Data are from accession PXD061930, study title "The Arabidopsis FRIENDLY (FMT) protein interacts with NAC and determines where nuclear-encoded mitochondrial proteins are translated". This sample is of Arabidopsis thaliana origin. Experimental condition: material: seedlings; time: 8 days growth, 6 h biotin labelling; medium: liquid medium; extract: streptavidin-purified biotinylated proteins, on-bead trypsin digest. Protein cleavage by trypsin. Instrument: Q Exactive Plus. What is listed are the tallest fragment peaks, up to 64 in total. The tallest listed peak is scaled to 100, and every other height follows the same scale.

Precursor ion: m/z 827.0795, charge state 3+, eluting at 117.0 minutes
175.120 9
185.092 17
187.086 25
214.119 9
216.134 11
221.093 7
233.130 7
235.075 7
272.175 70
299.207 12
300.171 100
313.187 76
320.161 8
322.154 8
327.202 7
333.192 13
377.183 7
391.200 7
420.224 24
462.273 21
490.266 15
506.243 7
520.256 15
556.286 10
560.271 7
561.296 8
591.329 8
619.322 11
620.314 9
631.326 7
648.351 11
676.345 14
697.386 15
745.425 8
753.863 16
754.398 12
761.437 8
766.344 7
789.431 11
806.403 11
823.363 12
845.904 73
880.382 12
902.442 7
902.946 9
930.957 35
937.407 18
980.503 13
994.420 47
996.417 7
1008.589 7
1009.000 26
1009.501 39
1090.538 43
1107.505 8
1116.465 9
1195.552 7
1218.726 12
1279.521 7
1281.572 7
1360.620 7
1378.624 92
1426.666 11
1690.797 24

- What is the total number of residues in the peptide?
  Number of residues: 25.

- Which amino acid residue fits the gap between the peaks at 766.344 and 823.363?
  The gap amounts to 57.019; the matching residue is glycine (G) at residue mass 57.021.

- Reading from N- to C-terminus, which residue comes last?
  Lysine (K).

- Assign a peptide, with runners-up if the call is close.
  LWYGVGLPSKPSSLGGGGSGSDSWK
Conf.: confident, 99%
Runners-up: none in contention

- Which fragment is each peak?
  b2: 300.17
y15: 1378.62
int. PSK: 313.19
y18^2: 845.90
a2: 272.18
y11: 994.42
y23^2: 1090.54
y22^2 13C: 1009.50
y20^2: 930.96
y22^2: 1009.00
y3: 420.22
y18: 1690.80
y10: 937.41
int. PS: 185.09
y16^2: 753.86
b4: 520.26
b6: 676.35
y2: 333.19
y21^2: 980.50
y8: 823.36
y9: 880.38
int. SK: 216.13
a6: 648.35
b7: 789.43
b5: 619.32
int. GVG: 214.12
y19^2 13C: 902.95
int. YGV: 320.16
a7: 761.44
y12: 1107.51
b11-NH3^2: 591.33
int. YGVG: 377.18
int. WYGV: 506.24
y15-H2O: 1360.62
y7: 766.34
y14: 1281.57
int. YG: 221.09
int. GVGL: 327.20
y19^2: 902.44

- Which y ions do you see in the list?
  y2, y3, y7, y8, y9, y10, y11, y12, y14, y15, y16, y18, y19, y20, y21, y22 and y23.

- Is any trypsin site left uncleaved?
  No missed cleavages.